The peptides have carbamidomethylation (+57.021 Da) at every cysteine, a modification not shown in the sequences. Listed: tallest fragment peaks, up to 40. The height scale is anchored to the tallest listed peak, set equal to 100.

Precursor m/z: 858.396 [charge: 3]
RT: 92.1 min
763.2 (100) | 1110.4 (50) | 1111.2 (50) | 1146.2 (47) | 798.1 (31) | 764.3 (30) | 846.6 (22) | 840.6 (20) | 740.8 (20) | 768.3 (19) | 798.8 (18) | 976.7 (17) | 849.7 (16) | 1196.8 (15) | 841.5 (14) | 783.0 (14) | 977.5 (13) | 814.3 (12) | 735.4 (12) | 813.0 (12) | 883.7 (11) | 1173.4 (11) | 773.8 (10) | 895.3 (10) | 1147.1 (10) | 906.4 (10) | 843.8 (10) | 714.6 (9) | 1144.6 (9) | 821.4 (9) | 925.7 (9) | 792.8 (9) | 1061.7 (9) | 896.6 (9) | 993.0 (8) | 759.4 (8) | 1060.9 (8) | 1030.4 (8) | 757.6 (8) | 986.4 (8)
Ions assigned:
| m/z | ion |
|---|---|
| 840.6 | b16²⁺ |
| 1110.4 | b21²⁺ |
| 1146.2 | b22²⁺ |
| 1196.8 | b23²⁺ |
Candidate: QGCLLDACQVQ(+0.98)GHPGGLCPAVATY
ID confidence: 35%
Runners-up: Q(+0.98)GCLLDACQVQGHPGGLCPAVATY (prob. 15%); QGCLLDACQ(+0.98)VQGHPGGLCPAVATY (prob. 15%); QGCLLDACQVQGHPGGLCPAVATY as its M+1 isotope (prob. 10%); something else (prob. 25%)
Precursor neutral mass: 2572.166 Da

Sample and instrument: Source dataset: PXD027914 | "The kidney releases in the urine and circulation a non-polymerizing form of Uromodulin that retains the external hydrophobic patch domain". The biological source of the sample is Homo sapiens. Sample details: method: Orbitrap Fusion Lumos, chymotrypsin digest, CID. The digestion used chymotrypsin. Fragmentation by CID. Fragment tolerance: 0.5 m/z.